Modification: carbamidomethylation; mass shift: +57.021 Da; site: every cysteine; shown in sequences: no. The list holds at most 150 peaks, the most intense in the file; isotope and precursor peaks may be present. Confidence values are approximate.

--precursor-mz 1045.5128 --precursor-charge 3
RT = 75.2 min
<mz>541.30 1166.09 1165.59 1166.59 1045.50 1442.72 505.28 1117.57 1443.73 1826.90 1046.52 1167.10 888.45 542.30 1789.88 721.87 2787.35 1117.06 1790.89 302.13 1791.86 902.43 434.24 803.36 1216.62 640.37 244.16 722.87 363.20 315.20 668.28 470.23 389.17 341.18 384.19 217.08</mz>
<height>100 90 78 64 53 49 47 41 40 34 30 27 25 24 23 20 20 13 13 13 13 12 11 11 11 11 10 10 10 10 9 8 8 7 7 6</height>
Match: TAESESVTPPPAAAPSQAPPAAEAEHVPEAPK
How sure: very likely, 90%
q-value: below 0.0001; Protein: Remorin (LOC100499700, C6SVM4); Protein's organism: Glycine max; Order not fixed by the main ion series: T1-E3, E5-T8, P10-A18, P19-H26, P28-E29, P31-K32
Labelled peaks: 244.16 is y2 | 315.20 is y3 | 541.30 is y5 | 640.37 is y6 | 1442.72 is y14 | 721.87 is y14^2+ | 1117.06 is y23^2+ | 1165.59 is y24^2+ | 302.13 is b3 | 389.17 is b4 | 888.45 is y8-18 | 217.08 is internal ES | 363.20 is internal PPPA | 384.19 is internal APSQ | 434.24 is internal PPPAA | 505.28 is internal PPPAAA | 542.30 is y5 isotope | 1166.09 is y24^2+ isotope | 1166.59 is y24^2+ 2nd isotope | 1167.10 is y24^2+ 3rd isotope | 1443.73 is y14 isotope

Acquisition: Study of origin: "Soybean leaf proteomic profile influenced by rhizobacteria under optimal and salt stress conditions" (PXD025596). The sample under study is from Glycine max. Conditions of this sample: material: leaf; setting: growth chamber, vermiculite; time: 28 days after planting. Digested with trypsin. Measured on Q Exactive HF.